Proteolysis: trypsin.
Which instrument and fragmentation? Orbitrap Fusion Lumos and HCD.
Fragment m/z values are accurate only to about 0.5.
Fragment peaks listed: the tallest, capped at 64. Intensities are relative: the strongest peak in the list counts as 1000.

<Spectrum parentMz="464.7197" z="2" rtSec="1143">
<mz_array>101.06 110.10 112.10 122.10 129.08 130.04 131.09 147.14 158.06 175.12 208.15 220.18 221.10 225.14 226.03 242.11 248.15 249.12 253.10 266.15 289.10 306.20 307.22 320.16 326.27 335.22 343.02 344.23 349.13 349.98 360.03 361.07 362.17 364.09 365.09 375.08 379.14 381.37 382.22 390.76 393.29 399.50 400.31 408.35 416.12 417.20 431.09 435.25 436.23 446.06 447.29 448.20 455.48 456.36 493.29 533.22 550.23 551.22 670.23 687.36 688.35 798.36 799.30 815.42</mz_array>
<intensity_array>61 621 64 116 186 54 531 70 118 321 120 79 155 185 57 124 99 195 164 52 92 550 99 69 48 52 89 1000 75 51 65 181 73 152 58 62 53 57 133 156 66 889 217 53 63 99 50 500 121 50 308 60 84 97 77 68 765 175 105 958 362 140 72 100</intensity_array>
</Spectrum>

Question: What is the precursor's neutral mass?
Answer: Neutral mass: 927.425 Da; formula: (m/z − 1.00728) × 2.

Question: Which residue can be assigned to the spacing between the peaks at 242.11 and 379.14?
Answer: A residue mass of 137.06, that of histidine (H), matches the observed gap of 137.03.

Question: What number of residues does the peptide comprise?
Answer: A total of 7 residues.

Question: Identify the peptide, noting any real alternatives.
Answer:
* LQHDEMR 0.99

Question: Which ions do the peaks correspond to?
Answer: 344.23: y5^2+, 687.36: y5, 550.23: y4, 110.10: H immonium, 306.20: y2, 435.25: y3, 688.35: y5 iso1, 175.12: y1, 225.14: b2-17, 551.22: y4 iso1, 798.36: y6-17, 242.11: b2, 436.23: y3 iso1, 158.06: y1-17, 670.23: y5-17, 815.42: y6, 417.20: y3-18, 289.10: y2-17, 799.30: y6-17 iso1, 533.22: y4-17, 379.14: b3, 408.35: y6^2+

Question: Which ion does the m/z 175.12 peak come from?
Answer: m/z 175.12 corresponds to y1, i.e. the last residue (R), charge 1+.

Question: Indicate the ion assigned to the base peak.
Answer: The peak at m/z 344.23 comes from y5^2+, that is, the last 5 residues (HDEMR), charge 2+.